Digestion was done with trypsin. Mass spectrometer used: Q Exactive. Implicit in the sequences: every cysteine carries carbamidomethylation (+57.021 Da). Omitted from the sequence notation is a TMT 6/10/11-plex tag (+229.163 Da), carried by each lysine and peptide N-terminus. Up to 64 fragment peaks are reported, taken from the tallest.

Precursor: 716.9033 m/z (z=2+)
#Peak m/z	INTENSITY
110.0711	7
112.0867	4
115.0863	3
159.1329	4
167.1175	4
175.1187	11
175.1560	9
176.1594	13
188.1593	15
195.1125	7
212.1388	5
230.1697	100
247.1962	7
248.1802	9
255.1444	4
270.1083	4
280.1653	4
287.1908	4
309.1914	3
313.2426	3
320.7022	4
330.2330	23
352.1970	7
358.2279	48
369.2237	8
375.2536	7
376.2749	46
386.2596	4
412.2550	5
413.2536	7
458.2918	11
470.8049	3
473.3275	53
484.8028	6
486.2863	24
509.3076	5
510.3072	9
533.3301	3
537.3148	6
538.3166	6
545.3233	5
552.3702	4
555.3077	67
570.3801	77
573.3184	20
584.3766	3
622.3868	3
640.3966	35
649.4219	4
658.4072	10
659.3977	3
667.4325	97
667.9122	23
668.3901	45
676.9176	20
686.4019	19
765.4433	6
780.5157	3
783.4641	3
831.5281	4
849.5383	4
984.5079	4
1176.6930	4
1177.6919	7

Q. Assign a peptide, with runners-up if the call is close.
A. QQS(+79.97)LPPPK (99%)

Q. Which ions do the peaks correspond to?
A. y_1+ = 376.2749, y_2+ = 473.3275, y_3+ = 570.3801, y_4+ = 667.4325, y_5+ = 780.5157, b_1+ = 358.2279, b_2+ = 486.2863, y_3-H2O+ = 552.3702, y_4-H2O+ = 649.4219, y_6-H3PO4+ = 849.5383, b_3-H3PO4+ = 555.3077, b_4-H3PO4+ = 668.3901, b_5-H3PO4+ = 765.4433, a_1+ = 330.2330, a_2+ = 458.2918, parent-H3PO4++ = 667.9122, int. PP-CO = 167.1175, int. PP = 195.1125, whole tag = 230.1697

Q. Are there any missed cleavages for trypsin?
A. It has none.

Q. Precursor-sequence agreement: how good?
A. Compared with the calculated m/z (716.9019), the error amounts to +1.9 ppm.

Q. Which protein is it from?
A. LIM and calponin homology domains-containing protein 1 (LIMCH1, Q9UPQ0), residues 491 to 498.